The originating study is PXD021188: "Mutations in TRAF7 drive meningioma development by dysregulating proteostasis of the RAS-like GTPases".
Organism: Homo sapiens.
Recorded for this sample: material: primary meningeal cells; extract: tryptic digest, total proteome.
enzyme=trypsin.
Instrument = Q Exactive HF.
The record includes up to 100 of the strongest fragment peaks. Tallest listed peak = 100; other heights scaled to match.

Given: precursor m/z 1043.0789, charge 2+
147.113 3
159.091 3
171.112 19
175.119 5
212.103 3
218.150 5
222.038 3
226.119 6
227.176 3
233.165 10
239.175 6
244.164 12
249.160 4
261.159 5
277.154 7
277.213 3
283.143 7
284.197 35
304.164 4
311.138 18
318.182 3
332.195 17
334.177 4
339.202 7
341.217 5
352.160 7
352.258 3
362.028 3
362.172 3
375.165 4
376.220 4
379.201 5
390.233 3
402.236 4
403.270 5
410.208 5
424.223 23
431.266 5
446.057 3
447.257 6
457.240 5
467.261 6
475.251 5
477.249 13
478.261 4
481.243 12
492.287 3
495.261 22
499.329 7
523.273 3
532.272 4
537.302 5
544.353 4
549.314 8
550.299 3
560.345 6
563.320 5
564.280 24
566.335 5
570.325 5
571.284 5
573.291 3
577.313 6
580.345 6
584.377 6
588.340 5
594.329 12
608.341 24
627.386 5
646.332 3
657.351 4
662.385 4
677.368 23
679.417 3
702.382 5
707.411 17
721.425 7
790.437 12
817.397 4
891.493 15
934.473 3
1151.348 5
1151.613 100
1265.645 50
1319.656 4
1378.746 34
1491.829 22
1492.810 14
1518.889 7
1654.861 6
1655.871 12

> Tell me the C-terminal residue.
Lysine [K].

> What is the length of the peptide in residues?
18 amino acid residues.

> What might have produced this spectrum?
#1 VALFYLLNPYTILSC[Carbamidomethyl]VAK: 0.99

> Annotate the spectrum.
1151.613: y10
1265.645: y11
284.197: b3
1378.746: y12
564.280: y5
424.223: internal LFY
677.368: y6
1491.829: y13
495.261: internal ALFY
171.112: b2
311.138: internal FY
332.195: internal ALF
707.411: b6
891.493: y8
477.249: y4
594.329: b5
233.165: internal LF-CO
283.143: internal FY-CO
277.154: internal YL
341.217: internal LLN
475.251: internal PYTI
218.150: y2
261.159: internal LF
431.266: b4
566.335: a5
403.270: a4
588.340: internal PYTIL
249.160: internal YL-CO
375.165: internal NPY
227.176: internal LL
679.417: a6
362.172: internal PYT
147.113: y1
212.103: internal NP